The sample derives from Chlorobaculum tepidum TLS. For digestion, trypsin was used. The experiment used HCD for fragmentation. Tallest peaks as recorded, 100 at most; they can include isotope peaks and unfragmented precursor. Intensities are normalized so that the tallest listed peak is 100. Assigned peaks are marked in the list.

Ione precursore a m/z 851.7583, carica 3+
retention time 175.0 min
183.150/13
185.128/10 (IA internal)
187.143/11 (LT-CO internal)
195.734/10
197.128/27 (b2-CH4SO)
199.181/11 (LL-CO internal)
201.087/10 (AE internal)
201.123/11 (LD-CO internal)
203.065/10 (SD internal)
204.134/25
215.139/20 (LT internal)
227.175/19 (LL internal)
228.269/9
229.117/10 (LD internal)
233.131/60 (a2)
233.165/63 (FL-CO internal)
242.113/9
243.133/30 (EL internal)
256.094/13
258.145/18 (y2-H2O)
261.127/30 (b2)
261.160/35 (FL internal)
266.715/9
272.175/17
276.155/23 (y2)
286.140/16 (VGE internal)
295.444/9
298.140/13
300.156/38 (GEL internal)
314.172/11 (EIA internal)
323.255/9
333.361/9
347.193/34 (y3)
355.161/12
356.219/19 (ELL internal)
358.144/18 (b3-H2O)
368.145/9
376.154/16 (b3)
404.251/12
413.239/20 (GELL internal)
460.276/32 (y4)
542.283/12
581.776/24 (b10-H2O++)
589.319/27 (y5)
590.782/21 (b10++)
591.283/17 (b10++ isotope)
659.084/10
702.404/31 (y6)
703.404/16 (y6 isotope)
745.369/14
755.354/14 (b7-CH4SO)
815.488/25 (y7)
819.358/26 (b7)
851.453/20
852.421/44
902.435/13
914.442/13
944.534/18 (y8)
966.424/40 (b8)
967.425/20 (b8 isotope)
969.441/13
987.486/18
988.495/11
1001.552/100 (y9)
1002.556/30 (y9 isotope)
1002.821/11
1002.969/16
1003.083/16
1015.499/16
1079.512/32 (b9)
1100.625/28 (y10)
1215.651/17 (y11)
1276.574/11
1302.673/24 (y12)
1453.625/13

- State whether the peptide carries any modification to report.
  Yes, the peptide is modified: oxidation on M1.

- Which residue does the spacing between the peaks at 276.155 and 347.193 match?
  It works out to 71.038, which fits alanine (A) (residue mass 71.037).

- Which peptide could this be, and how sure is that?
  M[Oxidation]LDEKGEFLTASDVGELLEIAEK
How sure: 0.99